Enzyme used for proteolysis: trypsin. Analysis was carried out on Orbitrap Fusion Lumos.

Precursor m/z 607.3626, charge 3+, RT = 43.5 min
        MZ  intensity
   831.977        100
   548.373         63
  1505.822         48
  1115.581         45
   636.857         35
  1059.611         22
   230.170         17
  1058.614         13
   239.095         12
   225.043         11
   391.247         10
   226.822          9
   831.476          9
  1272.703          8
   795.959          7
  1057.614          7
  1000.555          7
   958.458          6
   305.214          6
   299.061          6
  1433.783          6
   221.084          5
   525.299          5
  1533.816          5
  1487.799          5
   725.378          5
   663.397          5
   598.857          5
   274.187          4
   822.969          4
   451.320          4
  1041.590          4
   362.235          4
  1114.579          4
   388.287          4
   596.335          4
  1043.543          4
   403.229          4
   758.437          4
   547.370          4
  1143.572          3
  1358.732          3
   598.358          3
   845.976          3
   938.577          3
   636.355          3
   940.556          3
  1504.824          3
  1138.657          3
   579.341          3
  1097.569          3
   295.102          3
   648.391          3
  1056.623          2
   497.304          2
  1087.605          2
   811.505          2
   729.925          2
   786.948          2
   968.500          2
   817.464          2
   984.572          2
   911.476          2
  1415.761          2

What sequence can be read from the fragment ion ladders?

A neutral mass of 1819.066 Da follows from the precursor at m/z 607.3626 with charge 3+.

The y-ion series, read from the C-terminus, with a start of 19.018 (water plus a proton):
y1 451.320: +432.302 = K(+304.21)
y2 548.373: +97.053 = P
y3 663.397: +115.024 = D
Last y -> MH+ (whole peptide): 1156.68 = residues not identified by this step

The b series is read from the N-terminus and starts from a proton (1.007):
b1 362.235: +361.228 = G with the terminal +304.21
b2 525.299: +163.064 = Y
b3 596.335: +71.036 = A
b4 725.378: +129.043 = tentatively E
b6 1272.703: +547.325 = perhaps D + K(+304.21) (order unknown)
Taking water and the last b ion from MH+ leaves 529.36 = perhaps K(+304.21) + P (order unknown)

Across the two ladders, b 725.378 to the complement of y 663.397: 432.31 = K(+304.21)

Result: [TMTpro]-GYA[129.043 Da]K[TMTpro]DPK[TMTpro], incomplete where a mass is shown.

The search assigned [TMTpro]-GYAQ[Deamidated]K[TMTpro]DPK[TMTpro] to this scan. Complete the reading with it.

Q[Deamidated] weighs 129.043, for the gap of 129.043.
The whole peptide comes to 1819.066 Da, against 1819.066 measured.

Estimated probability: 99%
Fragment assignments: [(305.21, "tag ion"), (362.24, "b1"), (451.32, "y1"), (497.30, "a2"), (525.30, "b2"), (548.37, "y2"), (579.34, "b5(2+)"), (596.34, "b3"), (636.86, "b6(2+)"), (648.39, "y6(2+)"), (663.40, "y3"), (725.38, "b4"), (729.93, "y7(2+)"), (1272.70, "b6")]